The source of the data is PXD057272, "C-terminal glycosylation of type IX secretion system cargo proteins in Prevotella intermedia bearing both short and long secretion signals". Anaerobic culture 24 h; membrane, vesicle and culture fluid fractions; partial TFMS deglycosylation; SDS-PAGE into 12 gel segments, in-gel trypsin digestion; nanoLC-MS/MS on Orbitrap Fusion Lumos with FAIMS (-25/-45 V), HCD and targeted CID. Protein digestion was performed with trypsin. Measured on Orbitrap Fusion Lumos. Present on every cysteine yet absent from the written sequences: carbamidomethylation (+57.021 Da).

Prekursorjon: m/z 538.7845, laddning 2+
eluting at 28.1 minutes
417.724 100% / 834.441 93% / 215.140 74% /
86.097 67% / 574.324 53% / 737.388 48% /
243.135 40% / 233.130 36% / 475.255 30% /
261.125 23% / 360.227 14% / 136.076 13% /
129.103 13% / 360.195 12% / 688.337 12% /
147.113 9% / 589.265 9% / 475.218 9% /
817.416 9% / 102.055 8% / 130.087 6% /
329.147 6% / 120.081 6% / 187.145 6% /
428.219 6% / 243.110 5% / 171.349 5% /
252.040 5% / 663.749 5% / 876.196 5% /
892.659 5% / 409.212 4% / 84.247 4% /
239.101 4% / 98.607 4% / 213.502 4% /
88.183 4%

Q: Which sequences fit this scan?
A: IEPYVDNVK - 0.99

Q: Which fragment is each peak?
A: 417.724 y7++, 834.441 y7, 215.140 a2, 86.097 imm. L/I, 574.324 y5, 737.388 y6, 243.135 b2, 233.130 int PY-CO, 475.255 y4, 261.125 int PY, 360.227 y3, 136.076 imm. Y, 129.103 y1-H2O, 360.195 y6-H2O++, 688.337 int PYVDNV, 147.113 y1, 589.265 int PYVDN, 475.218 int PYVD, 817.416 y7-NH3, 102.055 imm. E, 130.087 y1-NH3, 329.147 int VDN, 428.219 int VDNV, 409.212 y7-NH3++

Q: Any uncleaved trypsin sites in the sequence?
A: No missed sites.

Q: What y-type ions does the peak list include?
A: y1, y3, y4, y5, y6 and y7.

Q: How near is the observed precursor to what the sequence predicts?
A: With a calculated m/z of 538.7848, the error comes to -0.5 ppm.